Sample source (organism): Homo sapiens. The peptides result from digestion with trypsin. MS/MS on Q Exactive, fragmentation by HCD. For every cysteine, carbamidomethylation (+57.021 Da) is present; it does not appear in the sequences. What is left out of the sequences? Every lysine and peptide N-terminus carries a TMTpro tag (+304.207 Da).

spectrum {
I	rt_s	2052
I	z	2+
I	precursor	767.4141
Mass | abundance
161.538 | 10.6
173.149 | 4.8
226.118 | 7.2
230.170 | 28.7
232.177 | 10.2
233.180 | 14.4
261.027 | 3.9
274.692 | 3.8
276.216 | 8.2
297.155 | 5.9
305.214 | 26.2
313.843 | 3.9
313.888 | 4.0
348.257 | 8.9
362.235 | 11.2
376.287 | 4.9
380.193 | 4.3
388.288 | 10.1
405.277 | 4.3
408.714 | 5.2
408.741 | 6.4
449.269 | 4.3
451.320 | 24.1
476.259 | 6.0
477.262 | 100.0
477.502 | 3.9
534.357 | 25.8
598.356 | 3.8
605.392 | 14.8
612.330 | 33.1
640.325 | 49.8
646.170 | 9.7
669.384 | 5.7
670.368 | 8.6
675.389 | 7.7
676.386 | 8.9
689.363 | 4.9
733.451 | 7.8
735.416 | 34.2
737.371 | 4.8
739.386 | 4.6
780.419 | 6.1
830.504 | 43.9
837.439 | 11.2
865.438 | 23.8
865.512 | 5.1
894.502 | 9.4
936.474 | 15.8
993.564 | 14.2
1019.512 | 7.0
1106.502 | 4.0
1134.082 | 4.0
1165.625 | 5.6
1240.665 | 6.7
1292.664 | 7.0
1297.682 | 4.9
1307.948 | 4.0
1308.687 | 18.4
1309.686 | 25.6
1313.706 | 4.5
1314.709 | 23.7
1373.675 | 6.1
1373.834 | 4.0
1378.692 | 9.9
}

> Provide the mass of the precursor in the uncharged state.
Result 1532.814 Da; calc: (m/z − 1.00728) × 2.

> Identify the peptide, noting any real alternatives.
GDYPQAM[Oxidation]K [confident, 99%]

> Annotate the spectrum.
297.155 = internal-PQA | 305.214 = whole tag | 362.235 = b1+ | 449.269 = a2+ | 451.320 = y1+ | 477.262 = b2+ | 534.357 = y2-CH4SO+ | 598.356 = y2+ | 605.392 = y3-CH4SO+ | 612.330 = a3+ | 640.325 = b3+ | 733.451 = y4-CH4SO+ | 735.416 = precursor-CH4SO++ | 737.371 = b4+ | 780.419 = y4-NH3+ | 830.504 = y5-CH4SO+ | 837.439 = a5+ | 865.438 = b5+ | 894.502 = y5+ | 936.474 = b6+ | 993.564 = y6-CH4SO+ | 1019.512 = b7-CH4SO+

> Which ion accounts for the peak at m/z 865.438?
m/z 865.438 = b5+; the first 5 residues (GDYPQ), charge 1+.